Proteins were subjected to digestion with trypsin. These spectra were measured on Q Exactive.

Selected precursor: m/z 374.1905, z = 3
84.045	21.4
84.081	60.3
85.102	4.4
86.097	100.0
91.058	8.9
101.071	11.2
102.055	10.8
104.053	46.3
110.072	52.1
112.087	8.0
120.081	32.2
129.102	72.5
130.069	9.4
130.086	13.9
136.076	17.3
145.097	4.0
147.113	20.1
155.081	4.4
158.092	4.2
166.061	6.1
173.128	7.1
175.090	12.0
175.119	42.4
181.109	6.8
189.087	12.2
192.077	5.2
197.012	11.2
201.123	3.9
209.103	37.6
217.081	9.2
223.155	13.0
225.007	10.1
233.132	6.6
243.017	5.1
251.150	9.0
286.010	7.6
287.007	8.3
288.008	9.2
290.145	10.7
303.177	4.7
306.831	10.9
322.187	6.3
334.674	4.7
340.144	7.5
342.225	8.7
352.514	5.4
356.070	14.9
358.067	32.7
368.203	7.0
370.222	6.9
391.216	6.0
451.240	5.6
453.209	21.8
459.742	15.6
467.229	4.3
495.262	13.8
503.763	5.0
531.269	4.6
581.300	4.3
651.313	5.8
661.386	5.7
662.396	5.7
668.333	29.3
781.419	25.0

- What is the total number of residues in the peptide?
  Number of residues: 9.

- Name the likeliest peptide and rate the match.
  {"MAHISKYDR": 0.99}

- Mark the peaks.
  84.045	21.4 [n/a]
84.081	60.3 [immonium K-17]
85.102	4.4 [n/a]
86.097	100.0 [immonium L/I]
91.058	8.9 [n/a]
101.071	11.2 [n/a]
102.055	10.8 [n/a]
104.053	46.3 [immonium M]
110.072	52.1 [immonium H]
112.087	8.0 [immonium R-17]
120.081	32.2 [n/a]
129.102	72.5 [n/a]
130.069	9.4 [n/a]
130.086	13.9 [n/a]
136.076	17.3 [immonium Y]
145.097	4.0 [n/a]
147.113	20.1 [n/a]
155.081	4.4 [n/a]
158.092	4.2 [y1-17]
166.061	6.1 [n/a]
173.128	7.1 [IS-28 internal]
175.090	12.0 [a2]
175.119	42.4 [y1]
181.109	6.8 [AH-28 internal]
189.087	12.2 [n/a]
192.077	5.2 [n/a]
197.012	11.2 [n/a]
201.123	3.9 [IS internal]
209.103	37.6 [AH internal]
217.081	9.2 [n/a]
223.155	13.0 [HI-28 internal]
225.007	10.1 [n/a]
233.132	6.6 [n/a]
243.017	5.1 [n/a]
251.150	9.0 [HI internal]
286.010	7.6 [n/a]
287.007	8.3 [n/a]
288.008	9.2 [n/a]
290.145	10.7 [y2]
303.177	4.7 [n/a]
306.831	10.9 [y7^3]
322.187	6.3 [AHI internal]
334.674	4.7 [y5^2]
340.144	7.5 [b3]
342.225	8.7 [n/a]
352.514	5.4 [n/a]
356.070	14.9 [n/a]
358.067	32.7 [n/a]
368.203	7.0 [n/a]
370.222	6.9 [n/a]
391.216	6.0 [y6^2]
451.240	5.6 [n/a]
453.209	21.8 [y3]
459.742	15.6 [y7^2]
467.229	4.3 [n/a]
495.262	13.8 [y8^2]
503.763	5.0 [n/a]
531.269	4.6 [n/a]
581.300	4.3 [y4]
651.313	5.8 [y5-17]
661.386	5.7 [n/a]
662.396	5.7 [n/a]
668.333	29.3 [y5]
781.419	25.0 [y6]